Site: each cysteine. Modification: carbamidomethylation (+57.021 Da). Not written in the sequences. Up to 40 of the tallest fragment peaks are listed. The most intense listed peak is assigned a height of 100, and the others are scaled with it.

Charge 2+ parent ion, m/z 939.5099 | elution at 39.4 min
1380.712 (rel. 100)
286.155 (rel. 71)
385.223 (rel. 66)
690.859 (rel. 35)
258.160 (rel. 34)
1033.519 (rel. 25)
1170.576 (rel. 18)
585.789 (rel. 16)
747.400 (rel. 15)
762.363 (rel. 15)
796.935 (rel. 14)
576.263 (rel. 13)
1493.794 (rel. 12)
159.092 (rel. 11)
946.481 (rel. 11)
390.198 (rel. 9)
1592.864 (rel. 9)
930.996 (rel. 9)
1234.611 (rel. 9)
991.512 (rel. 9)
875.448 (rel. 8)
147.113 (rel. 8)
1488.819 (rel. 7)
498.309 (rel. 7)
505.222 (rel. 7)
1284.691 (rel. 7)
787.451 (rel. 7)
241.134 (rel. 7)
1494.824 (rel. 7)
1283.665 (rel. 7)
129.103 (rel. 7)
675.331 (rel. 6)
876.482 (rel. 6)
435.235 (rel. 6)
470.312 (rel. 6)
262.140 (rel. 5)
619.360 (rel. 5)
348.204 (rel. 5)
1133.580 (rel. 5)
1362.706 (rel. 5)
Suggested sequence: WVVLPLHSALSVADQDK
Reliability: almost certain
Theoretical neutral mass: 1877.0047 Da | Error: +0.3 ppm | Bonds covered: 15 of 16 | Protein match: Probable ATP-dependent RNA helicase DHX34 (DHX34, Q14147) | Residues: 408-424 | Species: Homo sapiens | Observed mass: 1877.005 Da
Peak identities: 129.10 -> y1-H2O, 147.11 -> y1, 159.09 -> imm. W, 258.16 -> a2, 262.14 -> y2, 286.16 -> b2, 348.20 -> PLH internal, 385.22 -> b3, 390.20 -> y3, 435.24 -> PLHS internal, 470.31 -> a4, 498.31 -> b4, 505.22 -> y4, 576.26 -> y5, 585.79 -> y11^2, 619.36 -> PLHSAL internal, 675.33 -> y6, 690.86 -> y13^2, 747.40 -> y14^2, 762.36 -> y7, 796.94 -> y15^2, 875.45 -> y8, 931.00 -> precursor-NH3^2, 946.48 -> y9, 1033.52 -> y10, 1170.58 -> y11, 1283.67 -> y12, 1362.71 -> y13-H2O, 1380.71 -> y13, 1488.82 -> b14, 1493.79 -> y14, 1592.86 -> y15

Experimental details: In terms of species, the sample is from Homo sapiens. The sample: run type: fraction series; strain: Hep3B; material: cells; health: hepatocellular carcinoma; method: Q Exactive, data-dependent LC-MS/MS; fraction: fraction 18. Peptides were fragmented with HCD.